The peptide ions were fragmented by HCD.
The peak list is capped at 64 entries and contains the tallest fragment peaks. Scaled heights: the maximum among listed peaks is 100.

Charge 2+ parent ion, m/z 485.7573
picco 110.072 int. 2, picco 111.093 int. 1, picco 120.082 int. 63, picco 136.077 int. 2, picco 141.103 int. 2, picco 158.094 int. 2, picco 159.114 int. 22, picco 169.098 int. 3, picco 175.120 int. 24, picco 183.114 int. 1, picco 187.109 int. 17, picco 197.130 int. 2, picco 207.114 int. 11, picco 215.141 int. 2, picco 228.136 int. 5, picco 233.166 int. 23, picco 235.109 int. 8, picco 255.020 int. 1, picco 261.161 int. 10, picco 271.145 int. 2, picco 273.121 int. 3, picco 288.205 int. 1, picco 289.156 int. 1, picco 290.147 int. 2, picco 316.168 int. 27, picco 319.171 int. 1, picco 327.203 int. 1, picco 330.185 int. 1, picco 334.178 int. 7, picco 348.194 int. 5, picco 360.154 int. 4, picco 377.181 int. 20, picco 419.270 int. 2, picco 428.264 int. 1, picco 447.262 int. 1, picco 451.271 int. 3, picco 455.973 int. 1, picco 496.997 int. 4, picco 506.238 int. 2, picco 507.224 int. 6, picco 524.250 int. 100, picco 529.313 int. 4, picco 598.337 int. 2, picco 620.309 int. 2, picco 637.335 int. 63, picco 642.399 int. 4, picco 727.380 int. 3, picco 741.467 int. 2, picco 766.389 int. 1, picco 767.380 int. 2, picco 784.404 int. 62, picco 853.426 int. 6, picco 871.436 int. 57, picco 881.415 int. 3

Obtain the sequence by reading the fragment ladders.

The precursor's neutral mass is 969.500 Da, given m/z 485.7573 and charge 2+.

y ions in order from the C-terminus, measured from water plus a proton (19.018):
y1 175.120: +156.102 = R
y2 290.147: +115.027 = D
y3 377.181: +87.034 = S
y4 524.250: +147.069 = F
y5 637.335: +113.085 = L/I
y6 784.404: +147.069 = F
y7 871.436: +87.032 = S
From the last y ion to the intact peptide (MH+): 99.07 = V

Start at 1.007 (a proton) and follow the b series from the N-terminus:
b2 187.109: +186.102 = maybe S + V; order not shown
b3 334.178: +147.069 = F
b4 447.262: +113.084 = L/I

Spectrum assigned to VSFLFSDR (calc. 969.492 Da). The ladders do not distinguish L from I.

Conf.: 0.99
Peaks accounted for: 175.120 -> y1, 290.147 -> y2, 377.181 -> y3, 524.250 -> y4, 637.335 -> y5, 319.171 -> y5++, 784.404 -> y6, 871.436 -> y7, 187.109 -> b2, 334.178 -> b3, 447.262 -> b4, 158.094 -> y1-NH3, 273.121 -> y2-NH3, 360.154 -> y3-NH3, 506.238 -> y4-H2O, 507.224 -> y4-NH3, 620.309 -> y5-NH3, 766.389 -> y6-H2O, 767.380 -> y6-NH3, 853.426 -> y7-H2O, 169.098 -> b2-H2O, 316.168 -> b3-H2O, 159.114 -> a2, 419.270 -> a4, 207.114 -> int SF-CO, 233.166 -> int FL-CO, 235.109 -> int SF, 261.161 -> int FL, 330.185 -> int SFL-H2O, 348.194 -> int SFL, 120.082 -> imm F